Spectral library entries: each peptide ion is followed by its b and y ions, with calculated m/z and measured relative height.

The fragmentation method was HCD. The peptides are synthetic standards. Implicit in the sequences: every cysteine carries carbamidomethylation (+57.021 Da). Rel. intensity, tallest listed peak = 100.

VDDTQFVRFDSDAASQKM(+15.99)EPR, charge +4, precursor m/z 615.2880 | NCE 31
175.119 : 6 (y1)
215.103 : 29 (b2)
272.172 : 63 (y2)
330.130 : 8 (b3)
338.676 : 5 (y5++)
401.214 : 5 (y3)
402.705 : 2 (y6++)
431.177 : 2 (b4)
446.221 : 13 (y7++)
481.740 : 8 (y8++)
517.258 : 22 (y9++)
548.250 : 15 (y4)
551.927 : 6 (y14+++)
574.772 : 2 (y10++)
584.949 : 6 (y15+++)
618.288 : 8 (y11++)
633.972 : 13 (y16+++)
676.345 : 13 (y5)
676.658 : 14 (y17+++)
706.304 : 2 (b6)
710.341 : 30 (y18+++)
748.683 : 70 (y19+++)
787.026 : 100 (y20+++)
804.403 : 7 (y6)
876.920 : 3 (y15++)
891.435 : 10 (y7)
950.455 : 5 (y16++)
962.472 : 3 (y8)
1014.484 : 2 (y17++)
1033.510 : 2 (y9)

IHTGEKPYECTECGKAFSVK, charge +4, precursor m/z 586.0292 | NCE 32
147.113 : 40 (y1)
246.181 : 7 (y2)
251.150 : 100 (b2)
276.163 : 2 (y5++)
333.213 : 9 (y3)
352.198 : 10 (b3)
368.721 : 4 (y7++)
448.737 : 17 (y8++)
480.282 : 8 (y4)
513.258 : 3 (y9++)
538.262 : 9 (b5)
551.319 : 22 (y5)
559.253 : 17 (y14+++)
563.782 : 7 (y10++)
601.952 : 4 (y15+++)
643.797 : 17 (y11++)
663.973 : 14 (y17+++)
679.414 : 5 (y6)
697.656 : 63 (y18+++)
699.312 : 8 (b18+++)
708.318 : 18 (y12++)
723.322 : 3 (b12++)
736.435 : 16 (y7)
743.342 : 7 (y19+++)
789.850 : 18 (y13++)
838.376 : 54 (y14++)
896.466 : 21 (y8)
902.424 : 4 (y15++)
1025.508 : 10 (y9)
1126.556 : 6 (y10)

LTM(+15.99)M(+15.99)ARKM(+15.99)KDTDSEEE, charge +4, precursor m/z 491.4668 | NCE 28
148.060 : 100 (y1)
215.139 : 19 (b2)
277.103 : 5 (y2)
485.552 : 2 (y12+++)
490.896 : 11 (b12+++)
519.907 : 23 (b13+++)
534.564 : 3 (y13+++)
562.921 : 81 (b14+++)
583.576 : 1 (y14+++)
605.936 : 69 (b15+++)
617.259 : 2 (y15+++)
627.804 : 1 (b10++)
678.328 : 2 (b11++)
727.825 : 8 (y12++)
735.841 : 7 (b12++)
736.348 : 5 (b6)
779.357 : 7 (b13++)
801.343 : 17 (y13++)
843.878 : 29 (b14++)

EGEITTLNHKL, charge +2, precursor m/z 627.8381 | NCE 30
132.102 : 10 (y1)
187.071 : 17 (b2)
260.197 : 19 (y2)
316.114 : 65 (b3)
397.256 : 14 (y3)
413.743 : 13 (y7++)
470.285 : 16 (y8++)
511.299 : 26 (y4)
530.246 : 4 (b5)
534.806 : 5 (y9++)
562.291 : 11 (b10++)
563.317 : 10 (y10++)
624.383 : 16 (y5)
725.430 : 44 (y6)
826.478 : 100 (y7)
939.562 : 21 (y8)

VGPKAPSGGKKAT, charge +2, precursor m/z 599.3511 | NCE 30
157.097 : 3 (b2)
254.150 : 1 (b3)
319.198 : 21 (y3)
382.245 : 15 (b4)
440.256 : 4 (b10++)
447.293 : 2 (y4)
453.282 : 34 (b5)
472.780 : 1 (y10++)
504.303 : 72 (b11++)
521.306 : 36 (y11++)
539.822 : 100 (b12++)
549.817 : 26 (y12++)
561.336 : 2 (y6)
637.367 : 2 (b7)
648.367 : 2 (y7)
694.388 : 3 (b8)
745.420 : 46 (y8)
751.410 : 7 (b9)
816.457 : 18 (y9)
879.505 : 22 (b10)
944.552 : 2 (y10)
1041.605 : 2 (y11)

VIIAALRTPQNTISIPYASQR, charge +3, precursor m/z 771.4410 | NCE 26
175.119 : 2 (y1)
213.160 : 35 (b2)
326.244 : 12 (b3)
361.185 : 22 (y6++)
369.255 : 2 (b7++)
390.210 : 2 (y3)
397.281 : 8 (b4)
417.727 : 2 (y7++)
461.247 : 4 (y4)
468.318 : 9 (b5)
581.402 : 4 (b6)
589.356 : 3 (b11++)
624.310 : 5 (y5)
639.880 : 18 (b12++)
721.363 : 100 (y6)
737.503 : 10 (b7)
737.886 : 3 (y13++)
739.938 : 3 (b14++)
788.410 : 2 (y14++)
834.447 : 8 (y7)
838.551 : 14 (b8)
866.460 : 9 (y15++)
921.479 : 49 (y8)
923.003 : 15 (y16++)
958.521 : 21 (y17++)
994.040 : 34 (y18++)
1034.563 : 10 (y9)
1050.582 : 40 (y19++)
1063.662 : 5 (b10)
1135.611 : 4 (y10)
1177.705 : 2 (b11)
1249.654 : 2 (y11)
1278.753 : 4 (b12)
1478.869 : 1 (b14)
1591.953 : 4 (b15)

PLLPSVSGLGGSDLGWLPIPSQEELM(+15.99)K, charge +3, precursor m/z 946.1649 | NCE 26
211.144 : 17 (b2)
324.228 : 14 (b3)
489.234 : 27 (y8++)
508.313 : 1 (b5)
594.302 : 21 (y10++)
607.381 : 6 (b6)
650.844 : 11 (y11++)
694.413 : 1 (b7)
864.519 : 8 (b9)
880.408 : 2 (y7)
921.540 : 1 (b10)
977.461 : 49 (y8)
1043.530 : 3 (y19++)
1090.545 : 4 (y9)
1180.621 : 11 (b13)
1187.598 : 100 (y10)
1293.705 : 6 (b14)
1300.682 : 9 (y11)
1350.726 : 32 (b15)
1536.806 : 8 (b16)
1649.890 : 9 (b17)

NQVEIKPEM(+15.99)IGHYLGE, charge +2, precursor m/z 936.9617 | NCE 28
148.060 : 5 (y1)
205.082 : 2 (y2)
243.109 : 100 (b2)
318.166 : 4 (y3)
342.177 : 56 (b3)
471.220 : 89 (b4)
481.229 : 11 (y4)
584.304 : 32 (b5)
618.288 : 17 (y5)
675.310 : 18 (y6)
696.851 : 65 (b12++)
701.855 : 5 (y12++)
712.399 : 6 (b6)
778.382 : 84 (b13++)
788.394 : 7 (y7)
815.911 : 17 (y14++)
834.924 : 67 (b14++)
863.435 : 27 (b15++)
879.940 : 5 (y15++)
935.429 : 4 (y8)
938.494 : 4 (b8)
1085.530 : 11 (b9)
1161.525 : 72 (y10)
1198.614 : 12 (b10)
1255.635 : 11 (b11)
1289.620 : 28 (y11)
1392.694 : 11 (b12)
1402.703 : 17 (y12)
1531.746 : 18 (y13)
1630.815 : 11 (y14)

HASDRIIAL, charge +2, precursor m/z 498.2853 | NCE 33
132.102 : 5 (y1)
203.139 : 6 (y2)
209.103 : 46 (b2)
284.135 : 11 (b5++)
340.677 : 13 (b6++)
397.219 : 23 (b7++)
411.162 : 2 (b4)
432.738 : 17 (b8++)
567.263 : 2 (b5)
585.408 : 10 (y5)
680.347 : 4 (b6)
700.435 : 5 (y6)
787.467 : 78 (y7)
793.432 : 6 (b7)
858.504 : 100 (y8)
864.469 : 4 (b8)

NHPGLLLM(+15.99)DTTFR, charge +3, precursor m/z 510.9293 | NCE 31
175.119 : 8 (y1)
252.109 : 43 (b2)
316.679 : 3 (b6++)
322.187 : 7 (y2)
373.221 : 4 (b7++)
393.676 : 8 (y6++)
406.183 : 4 (b4)
423.235 : 20 (y3)
450.218 : 6 (y7++)
519.267 : 49 (b5)
524.283 : 35 (y4)
632.352 : 100 (b6)
639.310 : 84 (y5)
745.436 : 36 (b7)
786.345 : 55 (y6)
899.429 : 10 (y7)

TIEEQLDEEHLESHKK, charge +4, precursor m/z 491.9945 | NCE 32
147.113 : 9 (y1)
215.139 : 29 (b2)
250.153 : 2 (y4++)
275.208 : 11 (y2)
344.182 : 10 (b3)
371.216 : 1 (y6++)
412.267 : 3 (y3)
417.870 : 2 (y10+++)
439.746 : 17 (y7++)
473.224 : 9 (b4)
499.299 : 10 (y4)
504.267 : 12 (y8++)
568.788 : 26 (y9++)
584.280 : 1 (y14+++)
601.283 : 8 (b5)
626.302 : 100 (y10++)
628.341 : 12 (y5)
682.844 : 39 (y11++)
741.425 : 12 (y6)
746.873 : 5 (y12++)
811.394 : 2 (y13++)
875.916 : 1 (y14++)
878.484 : 7 (y7)
1007.527 : 3 (y8)